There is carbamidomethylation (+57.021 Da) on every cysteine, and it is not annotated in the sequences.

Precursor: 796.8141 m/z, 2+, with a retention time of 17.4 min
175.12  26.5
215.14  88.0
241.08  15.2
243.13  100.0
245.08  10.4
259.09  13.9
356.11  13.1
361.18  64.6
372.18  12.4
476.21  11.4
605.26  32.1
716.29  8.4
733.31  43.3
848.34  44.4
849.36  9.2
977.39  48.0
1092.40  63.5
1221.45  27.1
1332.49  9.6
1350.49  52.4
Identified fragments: 175.12 = y(1) +R; 361.18 = y(3) +GE; 476.21 = y(4) +D; 605.26 = y(5) +E; 733.31 = y(6) +Q; 848.34 = y(7) +D; 977.39 = y(8) +E; 1092.40 = y(9) +D; 1221.45 = y(10) +E; 1350.49 = y(11) +E; 243.13 = b(2) +LE; 372.18 = b(3) +E; 716.29 = y(6)-NH3; 1332.49 = y(11)-H2O; 215.14 = a(2); 241.08 = internal EE-H2O; 245.08 = internal ED; 259.09 = internal EE
First choice: LEEEDEDQEDGER
P(correct): 99%
Mods: none
Formula: C61H93N17O33
Calculated monoisotopic mass: 1591.6122 Da
Intensity explained: 97%
Bond coverage: 10 of 12
Protein match: Calpain-2 catalytic subunit (CAPN2, A0A8C0SUD0)
Neutral mass: 1591.614 Da
Stretches of unproven order: L1-E2, G11-E12

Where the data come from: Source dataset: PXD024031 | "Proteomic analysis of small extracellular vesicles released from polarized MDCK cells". In terms of species, the sample is from Canis lupus familiaris. Digested with trypsin. Spectra from Q Exactive.